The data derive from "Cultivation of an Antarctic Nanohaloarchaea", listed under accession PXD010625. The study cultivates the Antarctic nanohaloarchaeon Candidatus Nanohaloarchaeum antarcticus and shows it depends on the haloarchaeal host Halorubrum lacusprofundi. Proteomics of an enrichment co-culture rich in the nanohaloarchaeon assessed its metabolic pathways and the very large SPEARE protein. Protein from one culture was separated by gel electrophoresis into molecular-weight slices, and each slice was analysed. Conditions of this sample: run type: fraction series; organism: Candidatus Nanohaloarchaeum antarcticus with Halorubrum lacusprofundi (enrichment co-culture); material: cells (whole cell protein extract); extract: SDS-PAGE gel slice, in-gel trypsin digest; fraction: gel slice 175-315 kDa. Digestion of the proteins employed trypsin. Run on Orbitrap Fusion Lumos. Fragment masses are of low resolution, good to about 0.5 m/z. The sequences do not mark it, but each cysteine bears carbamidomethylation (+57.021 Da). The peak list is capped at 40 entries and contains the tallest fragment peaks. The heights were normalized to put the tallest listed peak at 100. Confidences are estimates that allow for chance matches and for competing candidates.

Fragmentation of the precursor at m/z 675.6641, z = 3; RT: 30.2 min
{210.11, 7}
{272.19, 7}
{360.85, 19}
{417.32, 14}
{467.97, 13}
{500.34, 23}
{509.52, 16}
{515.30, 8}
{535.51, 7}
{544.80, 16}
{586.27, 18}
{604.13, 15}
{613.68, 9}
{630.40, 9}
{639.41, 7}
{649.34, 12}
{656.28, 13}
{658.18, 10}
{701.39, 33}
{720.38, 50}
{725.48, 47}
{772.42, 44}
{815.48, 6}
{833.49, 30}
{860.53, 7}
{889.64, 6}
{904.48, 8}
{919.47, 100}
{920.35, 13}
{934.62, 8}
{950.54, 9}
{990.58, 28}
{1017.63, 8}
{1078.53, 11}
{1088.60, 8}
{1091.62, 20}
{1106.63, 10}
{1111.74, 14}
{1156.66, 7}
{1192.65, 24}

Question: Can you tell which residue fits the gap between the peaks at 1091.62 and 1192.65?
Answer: That is a gap of 101.03, so it matches threonine (T) (residue mass 101.05).

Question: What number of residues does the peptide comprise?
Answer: A total of 20 residues.

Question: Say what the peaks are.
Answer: 272.19 y2 +PR, 586.27 y5 +ENA, 701.39 y6 +D, 772.42 y7 +A, 919.47 y8 +F, 990.58 y9 +A, 1091.62 y10 +T, 1192.65 y11 +T, 535.51 b6, 649.34 b7 +N, 360.85 b8^2 +A, 833.49 b9 +I, 417.32 b9^2, 934.62 b10 +T, 467.97 b10^2, 1106.63 b12 +TA, 815.48 b9-18, 1017.63 b11-18, 509.52 b11-18^2, 1088.60 b12-18, 544.80 b12-18^2, 720.38 b8 or b15^2, 920.35 y8 iso1

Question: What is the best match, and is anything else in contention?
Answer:
* ASHPAANAITTAFADENAPR [near certain, 99%]